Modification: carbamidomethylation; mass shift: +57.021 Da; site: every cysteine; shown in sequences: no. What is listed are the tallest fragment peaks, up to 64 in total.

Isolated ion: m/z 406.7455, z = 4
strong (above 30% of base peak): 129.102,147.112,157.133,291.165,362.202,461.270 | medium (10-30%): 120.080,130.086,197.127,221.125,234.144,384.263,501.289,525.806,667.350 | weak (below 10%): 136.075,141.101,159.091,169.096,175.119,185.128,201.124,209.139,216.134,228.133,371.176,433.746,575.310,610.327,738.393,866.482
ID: ALKAPAKPMAAIVAGSK [99%]
Mods: none
Formula: C73H130N20O19S
Precursor error: -0.8 ppm
Matched intensity: 75%
Protein: Phosphoglycerate kinase (pgk, Q88D64)
Residues: 177-193
Species: Pseudomonas putida
Fragment ions: 129.102 y1-H2O; 130.086 y1-NH3; 141.101 internal AP-CO; 147.112 y1; 157.133 a2; 169.096 internal AP; 185.128 b2; 216.134 y2-H2O; 228.133 internal VAG; 234.144 y2; 291.165 y3; 362.202 y4; 371.176 internal PMAA; 384.263 b4; 461.270 y5; 525.806 b11(2+)

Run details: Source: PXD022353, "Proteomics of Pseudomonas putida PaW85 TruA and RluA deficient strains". The analysed material came from Pseudomonas putida KT2440. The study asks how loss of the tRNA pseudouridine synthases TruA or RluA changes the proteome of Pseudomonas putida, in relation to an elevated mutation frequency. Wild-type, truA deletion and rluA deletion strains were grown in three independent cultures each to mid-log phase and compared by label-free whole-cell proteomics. Sample details: strain: PaW85 (KT2440 isogenic); material: whole cells; genotype: wild type; medium: M9 glucose + casamino acids; time: mid-log phase. enzyme=trypsin. The instrument was LTQ Orbitrap XL.